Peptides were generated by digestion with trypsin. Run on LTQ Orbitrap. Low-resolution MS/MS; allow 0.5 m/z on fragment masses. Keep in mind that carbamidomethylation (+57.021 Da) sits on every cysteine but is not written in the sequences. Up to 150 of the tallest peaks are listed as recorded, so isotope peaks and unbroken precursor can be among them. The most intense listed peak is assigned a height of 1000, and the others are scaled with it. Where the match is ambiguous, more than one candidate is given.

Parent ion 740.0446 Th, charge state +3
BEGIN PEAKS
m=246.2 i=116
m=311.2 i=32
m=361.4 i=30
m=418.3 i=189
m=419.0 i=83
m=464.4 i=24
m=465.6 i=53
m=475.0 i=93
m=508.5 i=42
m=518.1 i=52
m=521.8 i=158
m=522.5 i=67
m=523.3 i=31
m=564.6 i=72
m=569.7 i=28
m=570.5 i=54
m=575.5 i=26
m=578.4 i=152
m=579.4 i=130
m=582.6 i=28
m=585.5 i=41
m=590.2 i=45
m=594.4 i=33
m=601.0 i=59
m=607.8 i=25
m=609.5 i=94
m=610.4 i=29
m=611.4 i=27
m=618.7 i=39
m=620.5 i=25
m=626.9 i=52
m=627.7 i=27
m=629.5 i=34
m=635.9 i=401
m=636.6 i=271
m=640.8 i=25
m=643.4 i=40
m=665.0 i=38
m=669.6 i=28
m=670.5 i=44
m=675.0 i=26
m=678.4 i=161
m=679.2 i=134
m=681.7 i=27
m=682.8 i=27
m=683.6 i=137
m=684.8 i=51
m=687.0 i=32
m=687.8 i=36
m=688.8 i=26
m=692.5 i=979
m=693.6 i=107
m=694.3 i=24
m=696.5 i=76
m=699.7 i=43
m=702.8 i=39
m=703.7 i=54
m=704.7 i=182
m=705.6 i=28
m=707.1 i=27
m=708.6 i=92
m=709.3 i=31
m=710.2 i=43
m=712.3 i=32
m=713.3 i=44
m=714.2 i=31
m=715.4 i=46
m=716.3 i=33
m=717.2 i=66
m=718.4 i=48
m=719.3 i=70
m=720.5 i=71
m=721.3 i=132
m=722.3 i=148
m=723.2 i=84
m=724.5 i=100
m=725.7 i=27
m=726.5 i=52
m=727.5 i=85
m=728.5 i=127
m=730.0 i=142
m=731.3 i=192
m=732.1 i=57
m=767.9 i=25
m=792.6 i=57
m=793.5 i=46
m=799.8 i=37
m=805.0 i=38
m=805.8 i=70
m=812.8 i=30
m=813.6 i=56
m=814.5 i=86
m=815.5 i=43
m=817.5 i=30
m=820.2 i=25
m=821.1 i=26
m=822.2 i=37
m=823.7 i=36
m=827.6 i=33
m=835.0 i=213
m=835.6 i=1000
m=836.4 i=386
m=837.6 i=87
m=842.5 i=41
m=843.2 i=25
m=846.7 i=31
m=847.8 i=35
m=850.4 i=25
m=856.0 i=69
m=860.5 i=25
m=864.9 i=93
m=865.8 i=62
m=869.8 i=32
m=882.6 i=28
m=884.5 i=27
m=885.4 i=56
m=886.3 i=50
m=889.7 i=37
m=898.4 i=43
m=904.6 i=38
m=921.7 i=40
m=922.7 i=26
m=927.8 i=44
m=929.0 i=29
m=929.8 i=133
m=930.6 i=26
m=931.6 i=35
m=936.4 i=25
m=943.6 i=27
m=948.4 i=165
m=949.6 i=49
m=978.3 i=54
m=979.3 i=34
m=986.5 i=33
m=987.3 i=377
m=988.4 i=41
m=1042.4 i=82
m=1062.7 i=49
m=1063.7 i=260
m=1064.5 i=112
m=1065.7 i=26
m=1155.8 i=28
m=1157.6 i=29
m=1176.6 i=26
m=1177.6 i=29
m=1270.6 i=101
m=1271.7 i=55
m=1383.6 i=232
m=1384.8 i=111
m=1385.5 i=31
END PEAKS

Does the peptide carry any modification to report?
None.

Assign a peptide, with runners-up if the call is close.
1) LPGRVAFGEDIDLPETFDAR (prob. 99%)

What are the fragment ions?
246.2 -> y2+; 835.6 -> y7+; 418.3 -> y7++; 948.4 -> y8+; 475.0 -> y8++; 1063.7 -> y9+; 1176.6 -> y10+; 594.4 -> b6+; 1042.4 -> b10+; 521.8 -> b10++; 578.4 -> b11++; 1270.6 -> b12+; 635.9 -> b12++; 1383.6 -> b13+; 692.5 -> b13++; 929.8 -> b17++; 987.3 -> b18++; 721.3 -> y6-NH3+; 724.5 -> b7-NH3+; 1064.5 -> y9+ isotope; 1271.7 -> b12+ isotope; 1384.8 -> b13+ isotope

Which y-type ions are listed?
y2, y7, y8, y9 and y10.

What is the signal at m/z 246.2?
m/z 246.2, ion y2+, the last 2 residues (AR), charge 1+.

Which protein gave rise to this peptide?
Cathepsin B (Ctsb, P10605), residues 68 to 87.

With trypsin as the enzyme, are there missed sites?
1 skipped, after R4.